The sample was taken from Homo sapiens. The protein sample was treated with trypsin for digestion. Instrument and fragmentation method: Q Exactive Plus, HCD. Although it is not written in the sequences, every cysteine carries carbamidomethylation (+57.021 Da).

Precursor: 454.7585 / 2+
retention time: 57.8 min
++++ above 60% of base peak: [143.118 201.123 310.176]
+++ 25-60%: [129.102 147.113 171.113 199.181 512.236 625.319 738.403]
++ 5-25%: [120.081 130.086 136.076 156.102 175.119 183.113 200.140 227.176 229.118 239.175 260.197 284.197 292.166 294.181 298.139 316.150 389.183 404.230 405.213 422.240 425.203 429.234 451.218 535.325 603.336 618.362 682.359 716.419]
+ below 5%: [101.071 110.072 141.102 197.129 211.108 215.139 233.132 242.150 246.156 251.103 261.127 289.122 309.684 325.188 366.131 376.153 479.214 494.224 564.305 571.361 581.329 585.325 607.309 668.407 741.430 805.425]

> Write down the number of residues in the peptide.
It has 8 residues.

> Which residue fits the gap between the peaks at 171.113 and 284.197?
Peak-to-peak difference 113.084; matches leucine or isoleucine (L/I), residue mass 113.084.

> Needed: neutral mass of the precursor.
From (m/z − 1.00728) × 2 we get 907.502 Da.

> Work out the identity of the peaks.
ion	m/z
y1-18	129.102
y1-17	130.086
imm Y	136.076
a2	143.118
y1	147.113
b2	171.113
internal LS-18	183.113
internal LL-28	199.181
internal LS	201.123
internal LL	227.176
b3	284.197
y2-18	292.166
internal LSD-18	298.139
y2	310.176
internal LSD	316.150
internal SDY	366.131
y3	425.203
internal LLSD	429.234
internal LSDY	479.214
y4-18	494.224
y4	512.236
b6-18	581.329
y5-18	607.309
y5	625.319
y6	738.403

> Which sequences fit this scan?
GLLLSDYK
Match probability: 99%

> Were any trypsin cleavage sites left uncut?
None were missed.